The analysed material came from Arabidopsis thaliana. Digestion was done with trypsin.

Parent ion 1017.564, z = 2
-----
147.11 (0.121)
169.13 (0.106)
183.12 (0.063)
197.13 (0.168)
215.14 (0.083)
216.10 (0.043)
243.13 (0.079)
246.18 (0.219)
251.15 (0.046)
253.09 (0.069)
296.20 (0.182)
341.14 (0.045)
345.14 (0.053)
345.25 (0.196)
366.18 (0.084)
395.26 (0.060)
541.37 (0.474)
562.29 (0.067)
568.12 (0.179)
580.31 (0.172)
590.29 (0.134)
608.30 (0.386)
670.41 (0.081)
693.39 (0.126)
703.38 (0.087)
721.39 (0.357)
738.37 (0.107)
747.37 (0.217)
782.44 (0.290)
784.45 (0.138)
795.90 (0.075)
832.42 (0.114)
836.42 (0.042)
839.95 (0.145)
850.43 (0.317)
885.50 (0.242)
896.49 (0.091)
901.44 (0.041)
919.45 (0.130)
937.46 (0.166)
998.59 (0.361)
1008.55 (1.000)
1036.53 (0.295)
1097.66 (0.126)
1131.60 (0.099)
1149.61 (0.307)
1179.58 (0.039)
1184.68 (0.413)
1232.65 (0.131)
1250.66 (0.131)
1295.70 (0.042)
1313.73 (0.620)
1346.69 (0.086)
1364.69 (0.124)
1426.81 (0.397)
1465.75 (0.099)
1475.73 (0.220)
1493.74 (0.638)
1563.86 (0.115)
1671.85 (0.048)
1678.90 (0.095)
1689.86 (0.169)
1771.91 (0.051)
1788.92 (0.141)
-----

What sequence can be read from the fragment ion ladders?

Given a precursor m/z of 1017.564 and a charge of 2+, the neutral mass equals 2033.113 Da.

y series, read from the C-terminus, starting from water plus a proton (19.018):
y1 147.11: +128.09 = K
y2 246.18: +99.07 = V
y3 345.25: +99.07 = V
y5 541.37: +196.12 = a gap that fits P + V (order open)
y6 670.41: +129.04 = E
y7 784.45: +114.04 = N
y8 885.50: +101.05 = T
y9 998.59: +113.09 = L/I
y10 1097.66: +99.07 = V
y11 1184.68: +87.02 = S
y12 1313.73: +129.05 = E
y13 1426.81: +113.08 = L/I
y14 1563.86: +137.05 = H
y15 1678.90: +115.04 = D
Remaining mass between the last y ion and MH+: 355.22 = a gap of unknown composition

Reading from the N-terminal end, the b series starts at a proton (1.007):
b2 243.13: +242.12 = a gap that fits E + L/I, or K + N (order open)
b 608.30: +365.17 = a gap of unknown composition
b 721.39: +113.09 = L/I
b 850.43: +129.04 = E
b 937.46: +87.03 = S
b 1036.53: +99.07 = V
b 1149.61: +113.08 = L/I
b 1250.66: +101.05 = T
b 1364.69: +114.03 = N
b 1493.74: +129.05 = E
b 1689.86: +196.12 = a gap that fits P + V (order open)
b 1788.92: +99.06 = V
The whole peptide (MH+ - H2O) lies 227.19 above the last b ion, matching a gap of unknown composition

From b 243.13, y 1678.90 and the neutral mass: 113.10 = L/I

So far the sequence reads (242.12 Da)LDHLESVLTNE(196.12 Da)VVK, with masses in place of the unread parts. L is written for L/I.

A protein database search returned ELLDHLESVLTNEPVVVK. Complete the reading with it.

EL accounts for the 242.12 gap (calc. 242.127).
PV accounts for the 196.12 gap (calc. 196.121).
The whole peptide comes to 2033.104 Da, against 2033.113 measured.

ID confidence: 0.99
Fragment matches: y1 at 147.11, PV-CO internal at 169.13, PV internal at 197.13, a2 at 215.14, TN internal at 216.10, b2 at 243.13, y2 at 246.18, HL internal at 251.15, DH internal at 253.09, PVV internal at 296.20, NEP internal at 341.14, TNE internal at 345.14, y3 at 345.25, LDH internal at 366.18, PVVV internal at 395.26, y5 at 541.37, a5 at 580.31, b5-H2O at 590.29, b5 at 608.30, y6 at 670.41, a6 at 693.39, b6-H2O at 703.38, b6 at 721.39, b13-H2O 2+ at 738.37, b13 2+ at 747.37, y14 2+ at 782.44, y7 at 784.45, b14 2+ at 795.90, b7-H2O at 832.42, b15-H2O 2+ at 836.42, y15 2+ at 839.95, b7 at 850.43, y8 at 885.50, y16 2+ at 896.49, b8-H2O at 919.45, b8 at 937.46, y9 at 998.59, p-H2O 2+ at 1008.55, b9 at 1036.53, y10 at 1097.66, b10-H2O at 1131.60, b10 at 1149.61, y11 at 1184.68, b11-H2O at 1232.65, b11 at 1250.66, y12-H2O at 1295.70, y12 at 1313.73, b12-H2O at 1346.69, b12 at 1364.69, y13 at 1426.81, a13 at 1465.75, b13-H2O at 1475.73, b13 at 1493.74, y14 at 1563.86, b15-H2O at 1671.85, y15 at 1678.90, b15 at 1689.86, b16-NH3 at 1771.91, b16 at 1788.92